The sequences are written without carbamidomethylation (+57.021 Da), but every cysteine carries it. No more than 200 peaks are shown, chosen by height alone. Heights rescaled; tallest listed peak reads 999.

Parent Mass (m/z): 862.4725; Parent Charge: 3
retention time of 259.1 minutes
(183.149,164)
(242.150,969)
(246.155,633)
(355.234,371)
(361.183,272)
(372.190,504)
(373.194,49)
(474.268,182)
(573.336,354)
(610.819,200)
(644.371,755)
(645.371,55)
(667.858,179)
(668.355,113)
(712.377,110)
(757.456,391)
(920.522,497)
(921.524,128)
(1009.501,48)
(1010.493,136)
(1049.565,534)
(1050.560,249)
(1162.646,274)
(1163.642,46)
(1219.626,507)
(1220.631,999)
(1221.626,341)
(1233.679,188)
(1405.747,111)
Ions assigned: y2 +AR at 246.16, y3 +D at 361.18, y4 +L at 474.27, y5 +V at 573.34, y6 +A at 644.37, y7 +L at 757.46, y8 +Y at 920.52, y9 +E at 1049.57, y10 +L at 1162.65, y11 +A at 1233.68, y13 +TA at 1405.75, b2 +LQ at 242.15, b3 +L at 355.23, y6 isotope at 645.37, y8 isotope at 921.52, y9 isotope at 1050.56, y10 isotope at 1163.64
Leading candidate: LQLPSPAMQTLTAALEYLAVLDAR (confidence 99%)
Molecular formula: C116H193N29O35S
Theoretical neutral mass: 2584.3935 Da
Error: +0.9 ppm
Explained intensity: 64%
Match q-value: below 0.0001
Protein: Uncharacterized protein (PP_1717, Q88M57)
Location: 37-60
Protein's organism: Pseudomonas putida

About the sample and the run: Organism of origin: Pseudomonas putida KT2440. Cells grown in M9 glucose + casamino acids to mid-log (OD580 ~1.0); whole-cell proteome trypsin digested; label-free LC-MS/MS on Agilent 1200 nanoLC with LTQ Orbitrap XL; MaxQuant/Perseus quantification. The sample: strain: PaW85 (KT2440 isogenic); material: whole cells; genotype: truA deletion; medium: M9 glucose + casamino acids; time: mid-log phase. The digesting enzyme was trypsin. MS/MS acquired on LTQ Orbitrap XL.